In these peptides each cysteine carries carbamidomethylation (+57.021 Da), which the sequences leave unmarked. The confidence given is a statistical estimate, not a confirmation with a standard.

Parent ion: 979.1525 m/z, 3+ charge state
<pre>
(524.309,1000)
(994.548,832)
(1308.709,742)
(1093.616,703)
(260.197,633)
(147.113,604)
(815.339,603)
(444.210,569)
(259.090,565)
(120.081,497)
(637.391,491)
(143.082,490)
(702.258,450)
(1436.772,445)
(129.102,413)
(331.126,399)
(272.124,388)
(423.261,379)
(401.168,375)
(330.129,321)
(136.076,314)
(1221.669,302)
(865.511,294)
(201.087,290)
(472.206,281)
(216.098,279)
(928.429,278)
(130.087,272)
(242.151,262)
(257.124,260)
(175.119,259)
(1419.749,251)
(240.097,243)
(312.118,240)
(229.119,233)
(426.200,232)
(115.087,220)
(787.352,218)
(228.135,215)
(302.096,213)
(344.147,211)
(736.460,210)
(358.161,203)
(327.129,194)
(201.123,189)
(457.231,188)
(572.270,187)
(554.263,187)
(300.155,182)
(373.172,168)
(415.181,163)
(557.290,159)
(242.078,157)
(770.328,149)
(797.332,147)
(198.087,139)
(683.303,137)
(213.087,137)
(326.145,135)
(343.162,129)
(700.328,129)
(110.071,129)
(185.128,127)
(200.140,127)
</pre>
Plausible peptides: {"AAEEADDIIGSDALQQSQVEEVITYLK": 0.99}
Formula: C126H203N31O49
Monoisotopic mass: 2934.4346 Da
Mass error: +0.4 ppm
Matched intensity: 82%
What each peak is: 115.087 is a2, 129.102 is y1-H2O, 130.087 is y1-NH3, 136.076 is imm(Y), 143.082 is b2, 147.113 is y1, 185.128 is int. AL, 198.087 is int. QS-H2O, 200.140 is int. QV-CO, 201.087 is int. AE, 201.123 is int. DI-CO, 216.098 is int. QS, 228.135 is int. QV, 229.119 is int. DI, 242.151 is int. LQ, 257.124 is int. QQ, 260.197 is y2, 272.124 is b3, 300.155 is int. DAL, 302.096 is int. ADD, 312.118 is int. AEE-H2O, 330.129 is int. AEE, 331.126 is int. GSDA, 344.147 is int. DDI, 358.161 is int. VEE, 373.172 is a4, 401.168 is b4, 415.181 is int. ADDI, 423.261 is y3, 444.210 is a5, 457.231 is int. DDII, 472.206 is b5, 524.309 is y4, 637.391 is y5, 702.258 is b7, 736.460 is y6, 787.352 is a8, 797.332 is b8-H2O, 815.339 is b8, 865.511 is y7, 928.429 is b9, 994.548 is y8, 1093.616 is y9, 1221.669 is y10, 1308.709 is y11, 1419.749 is y12-NH3, 1436.772 is y12

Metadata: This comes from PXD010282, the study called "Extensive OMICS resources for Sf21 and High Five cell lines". Species in the dataset: Spodoptera frugiperda and Trichoplusia ni. Recorded for this sample: strain: Sf21; material: cells; extract: tryptic peptides, high pH reversed-phase prefractionated; method: MaxQuant Andromeda peak list, HCD FTMS. The proteins underwent trypsin digestion. Where isotope peaks gave a fragment's charge, it was converted to its singly charged m/z.